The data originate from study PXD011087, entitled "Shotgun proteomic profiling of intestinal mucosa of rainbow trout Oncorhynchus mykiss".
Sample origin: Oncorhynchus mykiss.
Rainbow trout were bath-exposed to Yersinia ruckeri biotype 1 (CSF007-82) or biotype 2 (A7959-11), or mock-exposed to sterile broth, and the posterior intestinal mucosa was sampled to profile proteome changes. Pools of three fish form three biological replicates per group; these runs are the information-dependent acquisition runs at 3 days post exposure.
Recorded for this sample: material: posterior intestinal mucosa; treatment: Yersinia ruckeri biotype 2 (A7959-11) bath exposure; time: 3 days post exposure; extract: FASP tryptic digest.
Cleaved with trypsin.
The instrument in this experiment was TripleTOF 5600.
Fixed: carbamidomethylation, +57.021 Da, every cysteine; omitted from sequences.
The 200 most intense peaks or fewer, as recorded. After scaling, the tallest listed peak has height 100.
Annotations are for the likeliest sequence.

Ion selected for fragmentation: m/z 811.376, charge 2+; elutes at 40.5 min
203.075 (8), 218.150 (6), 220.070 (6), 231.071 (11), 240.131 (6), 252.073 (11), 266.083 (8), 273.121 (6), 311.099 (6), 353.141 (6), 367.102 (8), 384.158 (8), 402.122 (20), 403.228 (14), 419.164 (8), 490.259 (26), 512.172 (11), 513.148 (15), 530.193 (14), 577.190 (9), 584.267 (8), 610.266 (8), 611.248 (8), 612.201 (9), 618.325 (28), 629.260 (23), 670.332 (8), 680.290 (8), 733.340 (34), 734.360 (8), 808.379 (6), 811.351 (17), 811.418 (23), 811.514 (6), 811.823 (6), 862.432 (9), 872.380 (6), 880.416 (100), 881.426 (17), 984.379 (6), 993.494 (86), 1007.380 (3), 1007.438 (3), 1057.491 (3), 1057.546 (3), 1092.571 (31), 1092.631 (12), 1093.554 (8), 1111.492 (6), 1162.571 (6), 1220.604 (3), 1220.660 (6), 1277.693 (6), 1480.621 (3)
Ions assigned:
mz,ion
218.15,y2+ +AK
403.23,y4+ +GQ
490.26,y5+ +S
618.33,y6+ +Q
733.34,y7+ +D
880.42,y8+ +F
993.49,y9+ +L
1092.57,y10+ +V
1220.60,y11+ +Q
402.12,b4+
530.19,b5+ +Q
629.26,b6+ +V
512.17,b5-H2O+
513.15,b5-NH3+
611.25,b6-H2O+
872.38,b8-NH3+
273.12,int. QSG
881.43,y8+ iso1
First choice: DDNGQVLFDQSGQAK (0.99)
Mods: none | Chemical formula: C67H104N20O27 | Matched intensity: 62% | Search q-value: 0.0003 | Observed mass: 1620.737 Da | Residues whose order the peaks leave open: D1-G4, G12-Q13, A14-K15